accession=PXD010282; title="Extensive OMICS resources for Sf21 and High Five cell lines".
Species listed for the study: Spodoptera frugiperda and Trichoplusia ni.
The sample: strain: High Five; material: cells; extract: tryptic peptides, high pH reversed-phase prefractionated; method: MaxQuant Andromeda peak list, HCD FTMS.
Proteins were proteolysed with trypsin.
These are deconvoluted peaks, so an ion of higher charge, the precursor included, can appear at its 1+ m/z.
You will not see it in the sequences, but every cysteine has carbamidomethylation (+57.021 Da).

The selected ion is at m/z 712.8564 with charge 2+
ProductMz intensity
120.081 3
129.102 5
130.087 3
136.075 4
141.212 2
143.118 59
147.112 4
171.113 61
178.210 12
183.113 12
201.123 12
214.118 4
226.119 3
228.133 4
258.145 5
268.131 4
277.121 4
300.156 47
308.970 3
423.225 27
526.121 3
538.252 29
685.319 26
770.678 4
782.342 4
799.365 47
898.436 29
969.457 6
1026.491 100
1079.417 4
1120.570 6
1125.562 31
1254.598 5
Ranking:
1) GIEVGAVNFN(+0.98)FEK, 99%
Modified residues: deamidation on N10
Molecular formula: C65H97N15O21
Calculated mass: 1423.6983 Da
Error: -0.1 ppm
Bonds covered: 9 of 12
Protein's organism: Trichoplusia ni
Precursor neutral mass: 1423.698 Da
Labelled peaks:
y1	147.112
y3	423.225
y4	538.252
y5	685.319
y6	799.365
y7	898.436
y9	1026.491
y10	1125.562
y11	1254.598
b2	171.113
b3	300.156
y1-18	129.102
y1-17	130.087
y2-18	258.145
y6-17	782.342
a2	143.118
int VN	214.118
int VGA	228.133
int FE	277.121
Imm-F	120.081